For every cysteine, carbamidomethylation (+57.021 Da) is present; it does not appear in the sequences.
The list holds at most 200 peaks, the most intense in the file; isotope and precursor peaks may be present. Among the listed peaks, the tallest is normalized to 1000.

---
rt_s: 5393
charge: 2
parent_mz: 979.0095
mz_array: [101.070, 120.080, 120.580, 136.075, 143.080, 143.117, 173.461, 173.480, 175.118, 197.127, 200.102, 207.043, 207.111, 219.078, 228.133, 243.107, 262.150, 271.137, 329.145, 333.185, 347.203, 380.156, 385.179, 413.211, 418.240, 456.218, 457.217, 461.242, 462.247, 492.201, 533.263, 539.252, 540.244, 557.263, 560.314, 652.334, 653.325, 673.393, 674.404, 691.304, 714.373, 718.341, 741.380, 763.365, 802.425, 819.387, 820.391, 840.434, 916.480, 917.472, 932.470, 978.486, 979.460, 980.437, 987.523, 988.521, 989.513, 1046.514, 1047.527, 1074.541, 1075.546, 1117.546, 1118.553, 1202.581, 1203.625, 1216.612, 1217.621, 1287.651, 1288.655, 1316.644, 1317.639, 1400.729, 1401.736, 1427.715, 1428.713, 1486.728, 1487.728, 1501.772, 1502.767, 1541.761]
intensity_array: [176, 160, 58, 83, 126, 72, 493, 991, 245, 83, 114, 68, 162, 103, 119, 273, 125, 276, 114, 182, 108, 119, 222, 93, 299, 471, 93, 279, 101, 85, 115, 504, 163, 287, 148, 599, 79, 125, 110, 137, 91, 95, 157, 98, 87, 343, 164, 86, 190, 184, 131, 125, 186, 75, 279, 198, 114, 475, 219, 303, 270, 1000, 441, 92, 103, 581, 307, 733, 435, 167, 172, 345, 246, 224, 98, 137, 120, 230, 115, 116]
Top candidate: [Carbamyl]-VQNATLAVANITNADAATR
How sure: 0.90
Formula: C80H137N27O30 | Calculated mass: 1956.0025 Da | Precursor error: +1.0 ppm | Bond coverage: 16 of 18 | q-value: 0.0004 | Protein match: Erythrocyte band 7 integral membrane-like isoform X2 (ROHU_016234, A0A498NKN9) | Residues: 76-94 | Order not fixed by the main ion series: N13-A14, A17-T18
Fragment ions: 101.070 (immonium Q), 143.080 (b1), 175.118 (y1), 228.133 (int(NI)), 243.107 (int(QN)), 271.137 (b2), 347.203 (y3), 385.179 (b3), 418.240 (y4), 456.218 (b4), 457.217 (b4 M+1), 533.263 (y5), 539.252 (b5-H2O), 557.263 (b5), 652.334 (b6-H2O), 653.325 (b6-NH3), 718.341 (y7), 741.380 (b7), 819.387 (y8), 820.391 (y8 M+1), 932.470 (y9), 1046.514 (y10), 1117.546 (y11), 1118.553 (y11 M+1), 1216.612 (y12), 1217.621 (y12 M+1), 1287.651 (y13), 1288.655 (y13 M+1), 1400.729 (y14), 1401.736 (y14 M+1), 1501.772 (y15), 1502.767 (y15 M+1)

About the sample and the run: The sample material stems from Labeo rohita. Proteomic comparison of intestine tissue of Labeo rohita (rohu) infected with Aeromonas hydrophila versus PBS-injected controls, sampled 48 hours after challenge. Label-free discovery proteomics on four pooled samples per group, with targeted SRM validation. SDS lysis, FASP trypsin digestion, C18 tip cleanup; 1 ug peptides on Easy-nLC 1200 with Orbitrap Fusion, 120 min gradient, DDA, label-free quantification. Recorded for this sample: material: intestine tissue; treatment: vehicle (PBS injection); time: 48 hours post infection. Peptides were produced with trypsin as the protease. MS2 spectra: HCD, acquired on Orbitrap Fusion.